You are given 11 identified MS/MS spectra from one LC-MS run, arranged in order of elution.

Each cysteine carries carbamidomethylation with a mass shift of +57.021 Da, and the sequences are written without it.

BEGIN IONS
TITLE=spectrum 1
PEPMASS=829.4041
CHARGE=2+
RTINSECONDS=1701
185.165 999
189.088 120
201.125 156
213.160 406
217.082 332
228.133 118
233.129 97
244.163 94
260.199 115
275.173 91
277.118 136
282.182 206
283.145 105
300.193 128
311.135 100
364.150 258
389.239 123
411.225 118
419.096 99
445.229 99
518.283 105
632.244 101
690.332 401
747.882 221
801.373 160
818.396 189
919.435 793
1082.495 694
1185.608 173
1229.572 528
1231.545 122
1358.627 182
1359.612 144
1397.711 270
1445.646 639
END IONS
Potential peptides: {"VLSEFYTQGDEELK": "very high"}
Modified residues: none | Matched intensity: 79% | Neutral mass: 1656.794 Da
Identified fragments:
m/z 185.165: a2
m/z 919.435: y8
m/z 1082.495: y9
m/z 1445.646: y12
m/z 1229.572: y10
m/z 213.160: b2
m/z 690.332: y6
m/z 217.082: int SE
m/z 364.150: int SEF
m/z 282.182: b3-H2O
m/z 818.396: y7
m/z 1358.627: y11
m/z 801.373: y7-NH3
m/z 201.125: int LS
m/z 277.118: int EF
m/z 300.193: b3
m/z 389.239: y3
m/z 189.088: int SE-CO
m/z 411.225: b4-H2O
m/z 260.199: y2
m/z 518.283: y4

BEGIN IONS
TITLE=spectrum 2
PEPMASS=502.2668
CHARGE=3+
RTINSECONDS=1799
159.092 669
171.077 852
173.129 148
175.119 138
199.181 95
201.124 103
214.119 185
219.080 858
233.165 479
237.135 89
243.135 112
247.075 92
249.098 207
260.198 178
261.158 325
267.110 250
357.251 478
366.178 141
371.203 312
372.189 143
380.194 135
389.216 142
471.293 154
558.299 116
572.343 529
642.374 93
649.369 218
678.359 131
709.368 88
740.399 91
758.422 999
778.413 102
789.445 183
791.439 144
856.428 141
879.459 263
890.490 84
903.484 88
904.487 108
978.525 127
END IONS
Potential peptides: {"FIEHVTEFLQNK": "very high"}
Modified residues: none | Matched intensity: 28% | Neutral mass: 1503.779 Da
Identified fragments:
m/z 233.165: a2
m/z 261.158: b2
m/z 371.203: y3-H2O
m/z 879.459: y7
m/z 649.369: y5
m/z 372.189: b3-H2O
m/z 389.216: y3
m/z 856.428: b7
m/z 366.178: int EHV
m/z 380.194: int IEH
m/z 978.525: y8
m/z 558.299: y9++
m/z 778.413: y6
m/z 709.368: b6-H2O

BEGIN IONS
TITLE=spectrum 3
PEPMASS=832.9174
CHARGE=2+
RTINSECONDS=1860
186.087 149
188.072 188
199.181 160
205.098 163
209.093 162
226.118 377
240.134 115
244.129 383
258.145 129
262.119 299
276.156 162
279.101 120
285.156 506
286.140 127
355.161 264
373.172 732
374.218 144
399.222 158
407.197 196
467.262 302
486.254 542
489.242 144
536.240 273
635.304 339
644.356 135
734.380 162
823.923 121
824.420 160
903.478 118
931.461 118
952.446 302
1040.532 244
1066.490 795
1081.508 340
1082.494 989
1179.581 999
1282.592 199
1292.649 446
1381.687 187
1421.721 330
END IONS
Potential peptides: {"DKEIINSMVVEMEK": "very high"}
Modified residues: none | Matched intensity: 58% | Neutral mass: 1663.820 Da
Identified fragments:
m/z 1179.581: y10
m/z 1066.490: y9
m/z 373.172: b3
m/z 486.254: b4
m/z 1292.649: y11
m/z 244.129: b2
m/z 226.118: b2-H2O
m/z 635.304: y5
m/z 1421.721: y12
m/z 952.446: y8
m/z 536.240: y4
m/z 355.161: b3-H2O
m/z 407.197: y3
m/z 734.380: y6
m/z 276.156: y2
m/z 824.420: precursor-H2O++ 13C
m/z 258.145: y2-H2O
m/z 823.923: precursor-H2O++
m/z 931.461: b8
Likely interfering peptide: NAVVTVPAYFNDAQR (2+), giving b2 186.087, b3 285.156, y3 374.218, y4 489.242, y9 1081.508

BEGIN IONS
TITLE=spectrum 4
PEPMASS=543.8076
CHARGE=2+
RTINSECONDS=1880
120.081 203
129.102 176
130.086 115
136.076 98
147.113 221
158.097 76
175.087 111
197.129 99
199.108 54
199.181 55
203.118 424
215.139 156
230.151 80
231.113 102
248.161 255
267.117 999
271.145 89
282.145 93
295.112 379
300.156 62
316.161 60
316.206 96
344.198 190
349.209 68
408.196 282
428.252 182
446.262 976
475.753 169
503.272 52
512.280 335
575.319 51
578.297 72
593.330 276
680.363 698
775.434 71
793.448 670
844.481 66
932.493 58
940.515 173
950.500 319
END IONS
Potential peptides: {"EIEDLNLLK": "high"}
Modified residues: none | Matched intensity: 10% | Neutral mass: 1085.601 Da
Identified fragments:
m/z 147.113: y1
m/z 129.102: y1-H2O
m/z 940.515: b8
m/z 215.139: a2
m/z 130.086: y1-NH3
m/z 844.481: y7
Likely interfering peptide: M(+15.99)FLSFPTTK (2+), giving y2 248.161, b2 295.112, y3 349.209, b3 408.196, y4 446.262, y5 593.330, y6 680.363, y7 793.448

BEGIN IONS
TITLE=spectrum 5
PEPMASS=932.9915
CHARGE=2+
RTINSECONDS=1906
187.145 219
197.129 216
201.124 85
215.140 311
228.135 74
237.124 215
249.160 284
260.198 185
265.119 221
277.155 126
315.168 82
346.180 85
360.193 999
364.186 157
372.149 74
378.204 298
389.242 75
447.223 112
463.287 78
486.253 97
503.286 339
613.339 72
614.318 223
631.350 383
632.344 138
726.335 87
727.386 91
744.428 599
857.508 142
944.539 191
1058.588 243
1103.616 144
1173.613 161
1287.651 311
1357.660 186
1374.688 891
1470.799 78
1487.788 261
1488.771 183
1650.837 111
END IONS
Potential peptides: {"ITYLSNDNSIIQNELK": "very high"}
Modified residues: none | Matched intensity: 88% | Neutral mass: 1863.968 Da
Identified fragments:
m/z 360.193: b3-H2O
m/z 1374.688: y12
m/z 744.428: y6
m/z 631.350: y5
m/z 503.286: y4
m/z 1287.651: y11
m/z 215.140: b2
m/z 378.204: b3
m/z 249.160: int YL-CO
m/z 1487.788: y13
m/z 1058.588: y9
m/z 614.318: y5-NH3
m/z 265.119: int TY
m/z 187.145: a2
m/z 197.129: b2-H2O
m/z 237.124: int TY-CO
m/z 944.539: y8
m/z 1357.660: y12-NH3
m/z 260.198: y2
m/z 1173.613: y10
m/z 364.186: int YLS
m/z 857.508: y7
m/z 277.155: int YL
m/z 1650.837: y14
m/z 486.253: y4-NH3
m/z 201.124: int LS
m/z 346.180: int YLS-H2O
m/z 315.168: int LSN
m/z 389.242: y3
m/z 613.339: y5-H2O

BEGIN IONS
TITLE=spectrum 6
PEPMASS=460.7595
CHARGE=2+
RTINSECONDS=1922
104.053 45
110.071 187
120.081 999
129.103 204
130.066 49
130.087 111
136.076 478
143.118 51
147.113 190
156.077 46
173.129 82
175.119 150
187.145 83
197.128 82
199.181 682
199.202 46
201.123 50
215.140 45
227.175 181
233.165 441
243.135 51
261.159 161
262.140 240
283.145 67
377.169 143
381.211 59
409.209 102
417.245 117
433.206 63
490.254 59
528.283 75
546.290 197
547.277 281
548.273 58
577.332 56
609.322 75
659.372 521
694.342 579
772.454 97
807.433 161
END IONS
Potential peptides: {"LLFGIDDK": "very high"}
Modified residues: none | Matched intensity: 68% | Neutral mass: 919.504 Da
Identified fragments:
m/z 120.081: Imm-F
m/z 199.181: a2
m/z 694.342: y6
m/z 659.372: b6
m/z 233.165: int LF-CO
m/z 547.277: y5
m/z 262.140: y2
m/z 129.103: y1-H2O
m/z 147.113: y1
m/z 227.175: b2
m/z 261.159: int LF
m/z 807.433: y7
m/z 377.169: y3
m/z 130.087: y1-NH3
m/z 433.206: int FGID
m/z 490.254: y4

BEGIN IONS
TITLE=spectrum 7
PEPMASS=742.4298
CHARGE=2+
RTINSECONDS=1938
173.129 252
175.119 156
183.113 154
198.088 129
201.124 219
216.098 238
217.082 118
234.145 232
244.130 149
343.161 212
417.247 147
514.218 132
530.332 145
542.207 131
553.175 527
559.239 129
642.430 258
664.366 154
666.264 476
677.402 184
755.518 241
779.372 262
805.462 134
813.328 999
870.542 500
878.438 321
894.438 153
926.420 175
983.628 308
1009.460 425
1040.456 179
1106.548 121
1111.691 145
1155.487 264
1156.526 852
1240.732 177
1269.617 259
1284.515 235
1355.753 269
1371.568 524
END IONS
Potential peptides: {"KDEQIDIGVVVIR": "very high"}
Modified residues: none | Matched intensity: 21% | Neutral mass: 1482.845 Da
Identified fragments:
m/z 870.542: y8
m/z 983.628: y9
m/z 1355.753: y12
m/z 642.430: y6
m/z 755.518: y7
m/z 1240.732: y11
m/z 175.119: y1
m/z 244.130: b2
m/z 1111.691: y10

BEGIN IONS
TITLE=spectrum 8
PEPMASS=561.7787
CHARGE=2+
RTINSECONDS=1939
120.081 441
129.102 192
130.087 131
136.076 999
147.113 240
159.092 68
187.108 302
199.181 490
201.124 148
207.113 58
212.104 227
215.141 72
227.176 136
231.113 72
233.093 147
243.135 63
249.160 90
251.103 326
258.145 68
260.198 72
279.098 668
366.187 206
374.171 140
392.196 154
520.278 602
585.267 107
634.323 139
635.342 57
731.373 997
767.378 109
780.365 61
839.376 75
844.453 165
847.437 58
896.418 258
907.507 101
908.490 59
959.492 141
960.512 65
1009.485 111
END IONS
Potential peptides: {"YDIPNPFEK": "very high"}
Modified residues: none | Matched intensity: 67% | Neutral mass: 1121.543 Da
Identified fragments:
m/z 136.076: Imm-Y
m/z 731.373: y6
m/z 279.098: b2
m/z 520.278: y4
m/z 120.081: Imm-F
m/z 251.103: a2
m/z 147.113: y1
m/z 212.104: int PN
m/z 366.187: y6++
m/z 129.102: y1-H2O
m/z 844.453: y7
m/z 959.492: y8
m/z 374.171: b3-H2O
m/z 634.323: y5
m/z 130.087: y1-NH3
m/z 585.267: b5-H2O
m/z 258.145: y2-H2O

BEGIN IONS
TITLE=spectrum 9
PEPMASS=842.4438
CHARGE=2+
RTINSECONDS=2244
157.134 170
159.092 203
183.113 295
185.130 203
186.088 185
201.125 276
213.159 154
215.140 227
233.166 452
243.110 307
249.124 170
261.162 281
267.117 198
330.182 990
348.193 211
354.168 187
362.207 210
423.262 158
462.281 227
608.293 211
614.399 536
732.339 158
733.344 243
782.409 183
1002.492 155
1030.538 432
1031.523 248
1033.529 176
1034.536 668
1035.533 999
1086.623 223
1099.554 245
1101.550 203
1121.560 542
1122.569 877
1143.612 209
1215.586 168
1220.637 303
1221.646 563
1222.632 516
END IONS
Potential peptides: {"IANQNITFDMIYIK": "high"}
Modified residues: none | Matched intensity: 10% | Neutral mass: 1682.873 Da
Identified fragments:
m/z 1030.538: y8
m/z 1143.612: y9
m/z 185.130: b2
m/z 782.409: y6
m/z 157.134: a2
m/z 423.262: y3

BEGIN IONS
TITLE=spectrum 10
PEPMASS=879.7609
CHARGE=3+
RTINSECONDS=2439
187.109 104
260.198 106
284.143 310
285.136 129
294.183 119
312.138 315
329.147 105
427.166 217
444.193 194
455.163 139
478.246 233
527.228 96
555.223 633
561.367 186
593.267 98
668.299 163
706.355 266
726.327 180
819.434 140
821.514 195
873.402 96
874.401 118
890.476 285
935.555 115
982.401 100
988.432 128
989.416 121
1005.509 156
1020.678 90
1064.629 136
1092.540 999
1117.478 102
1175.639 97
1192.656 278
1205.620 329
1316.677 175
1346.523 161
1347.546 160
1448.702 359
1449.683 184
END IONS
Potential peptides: {"HFVNNNFDENDVEQNFLSTLIK": "very high"}
Modified residues: none | Matched intensity: 24% | Neutral mass: 2636.261 Da
Identified fragments:
m/z 1192.656: y10
m/z 821.514: y7
m/z 561.367: y5
m/z 726.327: b6
m/z 1346.523: b11
m/z 285.136: b2
m/z 988.432: b8
m/z 935.555: y8
m/z 260.198: y2
m/z 329.147: int NDV
m/z 1117.478: b9
m/z 982.401: b16++
m/z 1175.639: y10-NH3
m/z 873.402: b7

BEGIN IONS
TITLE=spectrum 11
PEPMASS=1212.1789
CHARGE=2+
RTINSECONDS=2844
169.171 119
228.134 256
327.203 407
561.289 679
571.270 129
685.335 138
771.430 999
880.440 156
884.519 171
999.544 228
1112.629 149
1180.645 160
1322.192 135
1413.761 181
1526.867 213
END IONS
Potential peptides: {"NLVIDENVILSTLDIPLPSETK": "high"}
Modified residues: none | Matched intensity: 83% | Neutral mass: 2422.343 Da
Identified fragments:
m/z 771.430: y7
m/z 561.289: y5
m/z 327.203: b3
m/z 228.134: b2
m/z 999.544: y9
m/z 1526.867: y14
m/z 1413.761: y13
m/z 884.519: y8
m/z 880.440: b8-NH3
m/z 1112.629: y10

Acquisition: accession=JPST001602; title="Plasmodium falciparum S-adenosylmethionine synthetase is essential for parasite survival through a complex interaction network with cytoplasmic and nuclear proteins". The study characterises S-adenosylmethionine synthetase (PfSAMS) of Plasmodium falciparum with a conditional knockdown and proximity-dependent biotin identification (BioID). Parasite lines expressing PfSAMS fused to GFP-BirA were biotin-labelled, and biotinylated proteins from schizonts or gametocytes were enriched on streptavidin and compared with controls to define the PfSAMS interaction network. Recorded for this sample: organism: Plasmodium falciparum; strain: NF54; extract: streptavidin pull-down of biotinylated proteins; method: nanoLC-MS/MS Orbitrap Exploris 480 DDA positive mode. Digested with trypsin. Fragmentation | HCD.